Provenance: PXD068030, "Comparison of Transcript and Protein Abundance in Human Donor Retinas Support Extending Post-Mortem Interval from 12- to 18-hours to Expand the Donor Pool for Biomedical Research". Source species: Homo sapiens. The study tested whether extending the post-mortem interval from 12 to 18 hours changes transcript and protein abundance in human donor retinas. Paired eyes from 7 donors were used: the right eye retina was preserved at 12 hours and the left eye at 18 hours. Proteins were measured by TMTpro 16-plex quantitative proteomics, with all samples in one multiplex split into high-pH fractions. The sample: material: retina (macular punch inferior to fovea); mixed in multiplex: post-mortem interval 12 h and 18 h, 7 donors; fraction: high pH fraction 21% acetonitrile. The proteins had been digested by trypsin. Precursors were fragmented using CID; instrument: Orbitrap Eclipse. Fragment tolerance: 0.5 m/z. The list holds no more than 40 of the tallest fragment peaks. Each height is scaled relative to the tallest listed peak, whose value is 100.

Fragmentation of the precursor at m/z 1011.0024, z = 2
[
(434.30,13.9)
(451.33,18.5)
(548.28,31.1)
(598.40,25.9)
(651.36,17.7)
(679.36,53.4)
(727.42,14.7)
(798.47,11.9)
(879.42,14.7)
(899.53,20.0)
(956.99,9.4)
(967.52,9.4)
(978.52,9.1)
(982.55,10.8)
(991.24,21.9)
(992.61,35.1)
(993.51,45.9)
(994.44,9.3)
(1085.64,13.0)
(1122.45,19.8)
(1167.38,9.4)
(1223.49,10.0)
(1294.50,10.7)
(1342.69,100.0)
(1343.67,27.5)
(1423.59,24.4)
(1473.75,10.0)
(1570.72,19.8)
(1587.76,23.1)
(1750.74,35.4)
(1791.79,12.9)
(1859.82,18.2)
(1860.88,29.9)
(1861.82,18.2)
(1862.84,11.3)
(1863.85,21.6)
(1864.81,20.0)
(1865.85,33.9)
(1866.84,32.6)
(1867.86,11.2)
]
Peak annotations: 434.30 -> b1, 451.33 -> y1, 548.28 -> b2, 598.40 -> y2, 651.36 -> a3, 679.36 -> b3, 727.42 -> y3, 798.47 -> y4, 899.53 -> y5, 993.51 -> b6, 994.44 -> b6 isotope, 1085.64 -> y7, 1122.45 -> b7, 1223.49 -> b8, 1294.50 -> b9, 1342.69 -> y9, 1343.67 -> y9 isotope, 1423.59 -> b10, 1473.75 -> y10, 1570.72 -> b11, 1587.76 -> y11
Possible identities:
1. (tmtpro)-ENMPC(cam)GETAEFK(tmtpro) - 99%
Theoretical neutral mass: 2019.9891 Da
Precursor error: +0.6 ppm
Intensity explained: 59%
Cleavages seen: 10 of 11
Protein's organism: Homo sapiens
Observed mass: 2019.990 Da
Order not fixed by the main ion series: P4-C5